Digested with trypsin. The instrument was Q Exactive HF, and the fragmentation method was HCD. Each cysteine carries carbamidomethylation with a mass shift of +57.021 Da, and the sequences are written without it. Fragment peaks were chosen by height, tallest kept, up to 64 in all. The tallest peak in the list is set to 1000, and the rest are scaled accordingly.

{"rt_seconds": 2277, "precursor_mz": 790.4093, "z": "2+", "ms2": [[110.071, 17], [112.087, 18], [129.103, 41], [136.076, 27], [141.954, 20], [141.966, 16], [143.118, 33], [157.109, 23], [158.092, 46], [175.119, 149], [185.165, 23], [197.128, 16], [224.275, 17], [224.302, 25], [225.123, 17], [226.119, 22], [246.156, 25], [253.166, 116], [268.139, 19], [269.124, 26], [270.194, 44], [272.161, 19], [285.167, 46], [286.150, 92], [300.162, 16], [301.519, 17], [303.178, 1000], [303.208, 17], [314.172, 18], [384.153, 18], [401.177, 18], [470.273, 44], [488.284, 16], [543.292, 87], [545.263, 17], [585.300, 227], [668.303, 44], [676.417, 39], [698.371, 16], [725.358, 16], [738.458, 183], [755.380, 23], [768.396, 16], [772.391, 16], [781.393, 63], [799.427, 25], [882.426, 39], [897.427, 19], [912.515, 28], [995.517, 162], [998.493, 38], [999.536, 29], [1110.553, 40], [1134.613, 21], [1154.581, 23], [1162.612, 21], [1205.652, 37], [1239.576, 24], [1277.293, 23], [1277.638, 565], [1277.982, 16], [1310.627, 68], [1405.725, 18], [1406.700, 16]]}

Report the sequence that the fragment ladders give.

The uncharged mass of the precursor at m/z 790.4093 (2+) is 1578.804 Da.

y series, reading in from the C-terminus, initial value water plus a proton (19.018):
y1 175.119: +156.101 = R
y2 303.178: +128.059 = Q
y? 668.303: +365.125 = a gap that this step does not resolve
y? 781.393: +113.090 = L/I
y? 882.426: +101.033 = T
y? 995.517: +113.091 = L/I
y? 1110.553: +115.036 = D
y? 1239.576: +129.023 = E
y? 1310.627: +71.051 = A
From the last y ion up to MH+: 269.18 = tentatively L/I + R, order unknown

Reading from the N-terminal end, the b series starts at a proton (1.007):
b2 270.194: +269.187 = tentatively L/I + R, order unknown
b4 470.273: +200.079 = tentatively A + E, order unknown
b5 585.300: +115.027 = D
b7 799.427: +214.127 = tentatively L/I + T, order unknown
b8 912.515: +113.088 = L/I
b9 999.536: +87.021 = S
b10 1162.612: +163.076 = Y
b11 1277.638: +115.026 = D
How far from the last b ion to MH+ minus water? 284.16 = tentatively Q + R, order unknown

These singly charged ions give only part of the sequence: [269.187 Da]AEDLTLSYDQR. L is written for L/I.

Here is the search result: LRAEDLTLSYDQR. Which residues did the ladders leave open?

The gap of 269.187 is LR, calculated 269.185.
Whole peptide: calculated 1578.800 Da, measured 1578.804.

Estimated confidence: 0.99
Peaks accounted for:
303.18	y2
1277.64	b11
585.30	b5
995.52	y8
175.12	y1
253.17	b2-17
286.15	y2-17
1310.63	y11
781.39	y6
285.17	y2-18
158.09	y1-17
470.27	b4
270.19	b2
668.30	y5
1110.55	y9
882.43	y7
999.54	b9
912.52	b8
136.08	imm. Y
799.43	b7
1239.58	y10
157.11	y1-18
1134.61	a10
1162.61	b10
112.09	imm. R-17
401.18	y3-17
725.36	y12-17^2